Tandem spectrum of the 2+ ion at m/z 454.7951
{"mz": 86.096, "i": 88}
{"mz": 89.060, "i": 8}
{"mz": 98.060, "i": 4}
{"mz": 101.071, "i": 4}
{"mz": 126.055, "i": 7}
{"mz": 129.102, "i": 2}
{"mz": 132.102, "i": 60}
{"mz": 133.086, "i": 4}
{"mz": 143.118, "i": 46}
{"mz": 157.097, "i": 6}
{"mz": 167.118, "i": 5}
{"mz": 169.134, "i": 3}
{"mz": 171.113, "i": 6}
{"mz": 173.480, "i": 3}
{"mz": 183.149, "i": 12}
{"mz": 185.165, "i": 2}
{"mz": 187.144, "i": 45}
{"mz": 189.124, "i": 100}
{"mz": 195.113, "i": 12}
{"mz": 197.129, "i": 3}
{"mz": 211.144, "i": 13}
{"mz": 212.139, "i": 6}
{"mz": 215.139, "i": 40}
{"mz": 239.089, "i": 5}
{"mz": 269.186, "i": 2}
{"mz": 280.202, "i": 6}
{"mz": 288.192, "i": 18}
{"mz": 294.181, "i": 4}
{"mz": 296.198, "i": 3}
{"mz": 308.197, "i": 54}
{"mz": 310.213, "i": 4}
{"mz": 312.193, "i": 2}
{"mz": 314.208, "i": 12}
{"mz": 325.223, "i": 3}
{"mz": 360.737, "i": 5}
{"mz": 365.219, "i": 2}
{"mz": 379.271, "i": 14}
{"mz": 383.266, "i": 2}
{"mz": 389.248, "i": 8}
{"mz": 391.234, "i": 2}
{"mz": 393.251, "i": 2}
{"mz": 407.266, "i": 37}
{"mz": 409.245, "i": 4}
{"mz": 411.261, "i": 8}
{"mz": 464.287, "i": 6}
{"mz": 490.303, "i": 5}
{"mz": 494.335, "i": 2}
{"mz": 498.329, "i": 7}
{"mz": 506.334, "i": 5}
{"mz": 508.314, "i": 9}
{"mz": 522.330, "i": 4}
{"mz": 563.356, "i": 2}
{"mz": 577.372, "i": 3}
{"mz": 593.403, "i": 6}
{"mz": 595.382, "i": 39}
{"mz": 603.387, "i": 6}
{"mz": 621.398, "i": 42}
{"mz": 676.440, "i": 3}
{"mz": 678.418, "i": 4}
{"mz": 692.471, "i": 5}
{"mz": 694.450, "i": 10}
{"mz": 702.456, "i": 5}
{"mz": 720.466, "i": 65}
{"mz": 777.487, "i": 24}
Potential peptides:
* TLVPPLVGL	99%
Bonds covered: 7 of 8
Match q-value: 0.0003
Protein: Solute carrier family 41 member 3 (SLC41A3, Q96GZ6)
Residues: 104-112
Measured neutral mass: 907.576 Da
Peaks accounted for: y2 at 189.124, imm(L/I) at 86.096, b7 at 720.466, y1 at 132.102, PPL internal at 308.197, a2 at 187.144, b6 at 621.398, b2 at 215.139, y6 at 595.382, LVPP internal at 407.266, b8 at 777.487, y3 at 288.192, PL internal at 211.144, PP internal at 195.113, b3 at 314.208, PL-28 internal at 183.149, y7 at 694.450, b5 at 508.314, b4 at 411.261, y5 at 498.329, y2-18 at 171.113, VG internal at 157.097, PPLVG internal at 464.287, a6 at 593.403, b6-18 at 603.387, PP-28 internal at 167.118, b5-18 at 490.303, a7 at 692.471, b7-18 at 702.456, LVP internal at 310.213, VPP internal at 294.181, b2-18 at 197.129, b3-18 at 296.198, VG-28 internal at 129.102, b4-18 at 393.251, y4-18 at 383.266

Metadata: The biological material was derived from Homo sapiens. Conditions of this sample: run type: fraction series; strain: SK-N-MC expressing HLA-A*02:01; material: cells; health: Ewing sarcoma; treatment: interferon gamma; dose: 100 IU/mL; time: 24 h; extract: HLA class I peptides (bb7.2 immunoprecipitation); fraction: 4. Prep note: protease digestion skipped. MS instrument: Orbitrap Fusion | fragmentation: HCD.